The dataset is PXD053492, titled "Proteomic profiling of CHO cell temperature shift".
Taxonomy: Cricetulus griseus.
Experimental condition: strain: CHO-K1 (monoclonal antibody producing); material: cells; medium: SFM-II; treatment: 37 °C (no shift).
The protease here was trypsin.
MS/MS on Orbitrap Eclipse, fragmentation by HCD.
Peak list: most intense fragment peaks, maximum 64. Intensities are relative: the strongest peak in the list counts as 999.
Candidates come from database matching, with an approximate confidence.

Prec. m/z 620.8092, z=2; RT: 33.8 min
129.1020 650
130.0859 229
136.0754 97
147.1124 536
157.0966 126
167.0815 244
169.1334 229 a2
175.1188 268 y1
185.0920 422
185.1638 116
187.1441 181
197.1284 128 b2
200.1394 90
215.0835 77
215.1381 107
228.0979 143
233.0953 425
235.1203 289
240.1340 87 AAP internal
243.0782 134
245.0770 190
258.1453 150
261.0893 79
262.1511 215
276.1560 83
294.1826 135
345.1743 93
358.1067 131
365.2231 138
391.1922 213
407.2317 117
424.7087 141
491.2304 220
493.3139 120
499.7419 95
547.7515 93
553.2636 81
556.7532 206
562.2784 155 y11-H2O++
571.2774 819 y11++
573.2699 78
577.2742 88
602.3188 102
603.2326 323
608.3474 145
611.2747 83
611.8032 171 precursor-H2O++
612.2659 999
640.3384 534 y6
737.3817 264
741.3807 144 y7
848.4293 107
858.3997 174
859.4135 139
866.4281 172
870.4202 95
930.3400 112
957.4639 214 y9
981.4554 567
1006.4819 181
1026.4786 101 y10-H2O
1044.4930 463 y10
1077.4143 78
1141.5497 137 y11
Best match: VPSSETPEAAPR
Estimated probability: 0.99
Formula: C52H85N15O20
Monoisotopic mass: 1239.6095 Da
Share of listed intensity explained: 26%
Neutral mass: 1239.604 Da
Apparently also in the isolation window: EMDEEDKAFK, charge 2, m/z 621.27; its peaks: y1 147.1124; b2 261.0893; y2 294.1826; y4 493.3139; y6 737.3817; y7 866.4281; y8 981.4554